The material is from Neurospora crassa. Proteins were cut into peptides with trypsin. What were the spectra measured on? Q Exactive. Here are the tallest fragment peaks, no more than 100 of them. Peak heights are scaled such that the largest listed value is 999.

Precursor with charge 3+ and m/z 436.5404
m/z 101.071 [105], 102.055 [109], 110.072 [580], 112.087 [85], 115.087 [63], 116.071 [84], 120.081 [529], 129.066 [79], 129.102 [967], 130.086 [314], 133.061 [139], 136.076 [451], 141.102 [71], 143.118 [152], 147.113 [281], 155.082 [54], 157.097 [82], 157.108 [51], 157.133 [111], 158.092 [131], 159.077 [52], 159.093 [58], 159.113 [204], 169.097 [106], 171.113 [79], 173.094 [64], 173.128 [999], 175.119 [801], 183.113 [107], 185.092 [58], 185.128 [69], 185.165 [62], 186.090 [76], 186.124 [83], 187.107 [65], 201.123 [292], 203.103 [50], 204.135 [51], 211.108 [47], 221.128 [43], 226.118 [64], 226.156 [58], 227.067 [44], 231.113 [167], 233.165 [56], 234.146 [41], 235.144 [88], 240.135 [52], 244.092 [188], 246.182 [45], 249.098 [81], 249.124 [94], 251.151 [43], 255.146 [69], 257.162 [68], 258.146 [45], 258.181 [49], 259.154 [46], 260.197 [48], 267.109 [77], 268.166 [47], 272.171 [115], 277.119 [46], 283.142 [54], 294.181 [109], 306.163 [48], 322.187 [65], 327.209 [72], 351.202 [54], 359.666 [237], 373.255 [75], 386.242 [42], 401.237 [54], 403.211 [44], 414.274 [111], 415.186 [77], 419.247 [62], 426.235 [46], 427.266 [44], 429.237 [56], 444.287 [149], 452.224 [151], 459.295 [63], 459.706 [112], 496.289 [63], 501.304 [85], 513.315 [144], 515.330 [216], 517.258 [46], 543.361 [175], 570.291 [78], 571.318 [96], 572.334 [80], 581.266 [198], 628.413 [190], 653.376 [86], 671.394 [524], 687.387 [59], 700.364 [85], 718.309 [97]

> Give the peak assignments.
y1	175.12
y3	452.22
y4	581.27
y5^2	359.67
y7^2	459.71
b2	277.12
y1-H2O	157.11
y1-NH3	158.09
y6-H2O^2	415.19
a1	102.06
a2	249.12
Imm-H	110.07
Imm-R-NH3	112.09
Imm-F	120.08
Imm-Y	136.08

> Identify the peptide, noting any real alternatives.
EFLAEHEYNR
Assignment confidence: secure
Other possibilities: none in contention

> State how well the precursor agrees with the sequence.
The theoretical m/z is 436.5387, which gives an error of +3.9 ppm.

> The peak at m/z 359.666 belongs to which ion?
m/z 359.666 represents y5^2, namely the last 5 residues (HEYNR), charge 2+.

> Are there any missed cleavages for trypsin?
Zero missed sites.